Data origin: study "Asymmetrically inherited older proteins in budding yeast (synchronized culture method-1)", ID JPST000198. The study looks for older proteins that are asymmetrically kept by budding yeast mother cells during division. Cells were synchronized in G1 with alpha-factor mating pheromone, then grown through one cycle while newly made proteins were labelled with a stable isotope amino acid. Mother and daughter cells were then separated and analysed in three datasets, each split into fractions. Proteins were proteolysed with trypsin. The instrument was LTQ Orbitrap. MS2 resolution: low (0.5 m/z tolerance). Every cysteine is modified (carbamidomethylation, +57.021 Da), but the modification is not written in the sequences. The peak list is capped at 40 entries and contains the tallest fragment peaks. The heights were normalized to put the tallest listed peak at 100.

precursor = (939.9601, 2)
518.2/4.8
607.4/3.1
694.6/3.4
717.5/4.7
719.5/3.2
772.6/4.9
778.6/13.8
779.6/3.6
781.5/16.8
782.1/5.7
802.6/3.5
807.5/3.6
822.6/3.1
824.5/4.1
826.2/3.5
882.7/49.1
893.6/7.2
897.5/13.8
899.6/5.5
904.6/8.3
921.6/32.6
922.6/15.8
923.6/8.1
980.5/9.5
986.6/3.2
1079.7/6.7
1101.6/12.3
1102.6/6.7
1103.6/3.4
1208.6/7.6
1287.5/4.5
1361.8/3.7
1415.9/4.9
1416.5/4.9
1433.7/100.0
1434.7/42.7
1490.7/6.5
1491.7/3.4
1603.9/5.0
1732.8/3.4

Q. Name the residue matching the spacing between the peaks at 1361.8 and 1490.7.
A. Spacing 128.9 -> glutamate (E), residue mass 129.0.

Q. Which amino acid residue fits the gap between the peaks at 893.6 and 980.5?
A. It works out to 86.9, which fits serine (S) (residue mass 87.0).

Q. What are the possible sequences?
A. DAMKPQEVSDFLELEK
Confidence: 0.99

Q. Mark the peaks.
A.
* 778.6 = y6
* 893.6 = y7
* 980.5 = y8
* 1079.7 = y9
* 1208.6 = y10
* 1433.7 = y12
* 717.5 = y12^2
* 781.5 = y13^2
* 882.7 = y15^2
* 899.6 = b8
* 986.6 = b9
* 1101.6 = b10
* 1361.8 = b12
* 1490.7 = b13
* 1603.9 = b14
* 802.6 = b14^2
* 1732.8 = b15
* 1415.9 = y12-18
* 779.6 = y6 13C
* 1102.6 = b10 13C
* 1434.7 = y12 13C
* 1491.7 = b13 13C

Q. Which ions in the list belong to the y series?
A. y6, y7, y8, y9, y10, y12, y13 and y15.

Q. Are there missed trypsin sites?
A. Missed sites: 0.